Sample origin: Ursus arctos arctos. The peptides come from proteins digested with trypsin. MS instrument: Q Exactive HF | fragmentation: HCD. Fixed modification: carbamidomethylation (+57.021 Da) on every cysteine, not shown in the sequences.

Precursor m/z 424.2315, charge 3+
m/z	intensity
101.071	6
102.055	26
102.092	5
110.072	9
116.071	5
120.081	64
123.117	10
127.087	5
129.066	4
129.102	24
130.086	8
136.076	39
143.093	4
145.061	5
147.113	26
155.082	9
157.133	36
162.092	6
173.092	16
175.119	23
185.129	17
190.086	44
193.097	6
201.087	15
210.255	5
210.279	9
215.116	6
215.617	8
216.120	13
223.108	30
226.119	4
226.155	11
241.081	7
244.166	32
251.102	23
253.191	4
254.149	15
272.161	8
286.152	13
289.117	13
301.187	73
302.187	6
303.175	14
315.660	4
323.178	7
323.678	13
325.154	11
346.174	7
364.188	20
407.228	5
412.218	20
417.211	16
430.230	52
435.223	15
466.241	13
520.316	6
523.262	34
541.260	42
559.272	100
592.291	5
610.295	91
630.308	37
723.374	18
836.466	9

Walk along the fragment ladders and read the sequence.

A precursor at m/z 424.2315 with charge 3+ means a neutral mass of 1269.673 Da.

y ladder (C-terminus first), start = water + proton (19.018):
y1 175.119: +156.101 = R
y2 303.175: +128.056 = Q
y3 466.241: +163.066 = Y
y4 523.262: +57.021 = G
y5 610.295: +87.033 = S
y6 723.374: +113.079 = L/I
y7 836.466: +113.092 = L/I
From the last y ion up to MH+: 434.21 = residues not identified by this step

b ladder, read from the N-terminal end, beginning with a proton (1.007):
b2 185.129: +184.122 = perhaps A + L/I (order unknown)
b3 272.161: +87.032 = S
b4 435.223: +163.062 = Y

Reading, N- to C-terminus: [gap 184.122]SYLLSGYQR (unresolved stretches are given as masses). L = Leu or Ile.

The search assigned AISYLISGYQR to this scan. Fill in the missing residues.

AI weighs 184.121, for the gap of 184.122.
Peptide mass: 1269.672 Da (calculated).

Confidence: confident
Peak assignments: 175.119 is y1 | 303.175 is y2 | 466.241 is y3 | 523.262 is y4 | 610.295 is y5 | 723.374 is y6 | 836.466 is y7 | 185.129 is b2 | 272.161 is b3 | 435.223 is b4 | 286.152 is y2-NH3 | 254.149 is b3-H2O | 417.211 is b4-H2O | 157.133 is a2 | 244.166 is a3 | 407.228 is a4 | 346.174 is internal ISY-H2O | 364.188 is internal ISY | 101.071 is immonium Q | 136.076 is immonium Y